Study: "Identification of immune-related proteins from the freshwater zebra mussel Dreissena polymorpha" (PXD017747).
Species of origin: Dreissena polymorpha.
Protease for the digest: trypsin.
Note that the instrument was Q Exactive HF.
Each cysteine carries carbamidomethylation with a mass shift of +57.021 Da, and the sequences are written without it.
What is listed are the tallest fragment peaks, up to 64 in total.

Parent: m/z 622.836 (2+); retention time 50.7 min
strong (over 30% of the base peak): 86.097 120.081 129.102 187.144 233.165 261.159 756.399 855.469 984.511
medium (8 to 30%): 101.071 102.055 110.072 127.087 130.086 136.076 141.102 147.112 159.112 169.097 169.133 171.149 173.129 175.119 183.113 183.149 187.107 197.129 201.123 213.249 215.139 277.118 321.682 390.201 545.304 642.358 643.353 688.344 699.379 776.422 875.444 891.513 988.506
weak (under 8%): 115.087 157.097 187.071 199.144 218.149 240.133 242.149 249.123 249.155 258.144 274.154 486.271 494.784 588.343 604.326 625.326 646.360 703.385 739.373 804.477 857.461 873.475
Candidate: LFEVGGPPATTR, 99%
Modified residues: none; Theoretical neutral mass: 1243.6561 Da; Share of listed intensity explained: 63%; Bond coverage: 7 of 11; Source protein: Serine/threonine-protein phosphatase (DPMN_027203, A0A9D4LSF6); Measured neutral mass: 1243.657 Da
Labelled peaks: 86.097 immonium L/I, 102.055 immonium E, 120.081 immonium F, 129.102 int(VG-CO), 141.102 int(PA-CO), 157.097 int(VG), 169.097 int(PA), 175.119 y1, 233.165 a2, 249.123 int(FE-CO), 261.159 b2, 277.118 int(FE), 321.682 y6²⁺, 390.201 b3, 545.304 y5, 625.326 y6-NH3, 642.358 y6, 699.379 y7, 739.373 y8-NH3, 756.399 y8, 855.469 y9, 984.511 y10